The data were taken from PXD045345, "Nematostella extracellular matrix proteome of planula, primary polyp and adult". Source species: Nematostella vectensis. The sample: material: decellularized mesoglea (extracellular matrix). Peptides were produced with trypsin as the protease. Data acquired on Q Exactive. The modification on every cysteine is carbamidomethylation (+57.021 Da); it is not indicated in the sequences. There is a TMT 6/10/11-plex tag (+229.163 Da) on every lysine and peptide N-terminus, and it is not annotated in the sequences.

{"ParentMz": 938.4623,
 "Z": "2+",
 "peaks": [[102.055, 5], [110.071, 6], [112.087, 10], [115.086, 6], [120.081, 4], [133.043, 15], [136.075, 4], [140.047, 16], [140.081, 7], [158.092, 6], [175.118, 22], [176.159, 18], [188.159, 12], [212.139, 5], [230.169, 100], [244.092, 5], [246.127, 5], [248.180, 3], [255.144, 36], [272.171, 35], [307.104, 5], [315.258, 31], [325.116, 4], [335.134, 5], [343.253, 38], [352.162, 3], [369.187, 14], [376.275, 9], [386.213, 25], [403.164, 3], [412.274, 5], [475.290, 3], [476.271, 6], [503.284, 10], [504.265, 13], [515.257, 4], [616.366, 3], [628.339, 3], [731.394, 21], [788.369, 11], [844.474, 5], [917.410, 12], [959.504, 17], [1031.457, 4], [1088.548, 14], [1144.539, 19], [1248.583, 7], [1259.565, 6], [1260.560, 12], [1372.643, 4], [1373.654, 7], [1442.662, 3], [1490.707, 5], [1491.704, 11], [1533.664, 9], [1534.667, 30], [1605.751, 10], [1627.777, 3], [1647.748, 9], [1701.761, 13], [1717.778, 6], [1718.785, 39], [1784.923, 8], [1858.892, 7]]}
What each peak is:
* 102.06 = imm(E)
* 112.09 = imm(R-NH3)
* 133.04 = imm(C(cam))
* 158.09 = y1-NH3
* 175.12 = y1
* 230.17 = intact tag
* 244.09 = internal EN
* 255.14 = y2-NH3
* 272.17 = y2
* 315.26 = a1
* 343.25 = b1
* 369.19 = y3-NH3
* 386.21 = y3
* 403.16 = internal ECL
* 475.29 = a2
* 503.28 = b2
* 515.26 = y4
* 616.37 = b3
* 628.34 = y5
* 731.39 = b4
* 788.37 = y6
* 844.47 = b5
* 917.41 = y7
* 959.50 = b6
* 1088.55 = b7
* 1248.58 = b8
* 1260.56 = y10
* 1490.71 = b10
* 1533.66 = y12
Leading candidate: LCLDIN(deam)ECLENPR
Estimated probability: 98%
Also possible: none
Elemental formula: C75[13C]4H131N20[15N]O27S2; Theoretical neutral mass: 1874.9069 Da; Precursor mass error: +1.7 ppm; Matched intensity: 60%; Cleavages seen: 12 of 12; Protein match: Uncharacterized protein (NEMVEDRAFT_v1g11770, A7SBY8); Observed mass: 1874.910 Da; Order not fixed by the main ion series: none